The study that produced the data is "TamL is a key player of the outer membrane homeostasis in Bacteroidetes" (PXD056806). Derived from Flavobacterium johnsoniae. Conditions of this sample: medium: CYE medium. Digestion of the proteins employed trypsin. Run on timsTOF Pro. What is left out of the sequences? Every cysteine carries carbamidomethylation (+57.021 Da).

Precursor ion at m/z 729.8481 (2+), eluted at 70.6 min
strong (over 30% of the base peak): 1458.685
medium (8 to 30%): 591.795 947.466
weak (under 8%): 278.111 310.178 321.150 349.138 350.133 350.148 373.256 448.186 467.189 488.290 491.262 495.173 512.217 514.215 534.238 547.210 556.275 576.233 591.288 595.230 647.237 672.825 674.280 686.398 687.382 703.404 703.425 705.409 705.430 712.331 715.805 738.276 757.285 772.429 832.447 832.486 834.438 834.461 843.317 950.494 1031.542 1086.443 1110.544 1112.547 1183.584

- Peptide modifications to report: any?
  Nope.

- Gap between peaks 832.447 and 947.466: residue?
  Gap of 115.019 observed, consistent with residue mass 115.027 for aspartate (D).

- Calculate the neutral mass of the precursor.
  1457.682 Da [(m/z − 1.00728) × 2].

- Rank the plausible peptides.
  GGYAYDESKDVVR [99%]

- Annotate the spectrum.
  y3 373.256
y4 488.290
y6 703.404
y7 832.447
y8 947.466
y9 1110.544
y10++ 591.288
y11++ 672.825
b3 278.111
b5 512.217
b8 843.317
b10 1086.443
b7-H2O 738.276
parent 1458.685
int. AYD 350.133
int. YDES 495.173

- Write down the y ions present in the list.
  y3, y4, y6, y7, y8, y9, y10 and y11.

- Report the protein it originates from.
  DUF2911 domain-containing protein (BKM63_20295, A0A1J7BNM7), residues 131 to 143; it is shared, with other genes numbering 1.

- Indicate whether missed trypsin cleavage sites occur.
  The sequence shows 1: after K9.

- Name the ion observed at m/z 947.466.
  Ion y8 is the peak at m/z 947.466: the last 8 residues (DESKDVVR), charge 1+.